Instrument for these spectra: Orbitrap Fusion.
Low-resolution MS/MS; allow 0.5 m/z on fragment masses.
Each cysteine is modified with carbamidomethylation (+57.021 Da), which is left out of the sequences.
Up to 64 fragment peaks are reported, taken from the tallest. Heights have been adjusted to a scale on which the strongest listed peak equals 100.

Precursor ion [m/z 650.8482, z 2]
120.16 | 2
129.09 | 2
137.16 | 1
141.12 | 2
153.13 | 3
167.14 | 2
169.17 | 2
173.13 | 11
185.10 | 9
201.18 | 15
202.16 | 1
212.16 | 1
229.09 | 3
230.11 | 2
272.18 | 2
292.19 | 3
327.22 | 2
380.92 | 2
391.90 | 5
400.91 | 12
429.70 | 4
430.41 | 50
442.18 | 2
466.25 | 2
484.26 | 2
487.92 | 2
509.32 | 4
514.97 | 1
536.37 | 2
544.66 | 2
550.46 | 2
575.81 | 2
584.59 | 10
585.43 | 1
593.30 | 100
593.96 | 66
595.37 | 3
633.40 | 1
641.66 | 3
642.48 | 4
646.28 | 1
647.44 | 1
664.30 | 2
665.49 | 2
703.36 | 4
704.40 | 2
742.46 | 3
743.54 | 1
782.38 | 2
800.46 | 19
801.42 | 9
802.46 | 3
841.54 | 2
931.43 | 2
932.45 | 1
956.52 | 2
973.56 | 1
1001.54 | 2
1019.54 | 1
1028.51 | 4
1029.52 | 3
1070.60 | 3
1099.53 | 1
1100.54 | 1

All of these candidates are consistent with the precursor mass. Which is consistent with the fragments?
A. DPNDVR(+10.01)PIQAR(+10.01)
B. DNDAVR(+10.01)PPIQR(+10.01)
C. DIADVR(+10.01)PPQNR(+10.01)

Result: A, DPNDVR(+10.01)PIQAR(+10.01). The matched b and y ions number 9 for A, 6 for B and 5 for C.

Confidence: confident, 99%
Ion assignments: 167.14 [y1-H2O], 185.10 [y1 or a2], 380.92 [y6++], 430.41 [y7++], 487.92 [y8++], 584.59 [y10-H2O++], 593.30 [y10++], 742.46 [y6-H2O], 743.54 [y6-H2O M+1], 841.54 [y7-H2O], 956.52 [y8-H2O], 1028.51 [b9-NH3], 1070.60 [y9-H2O]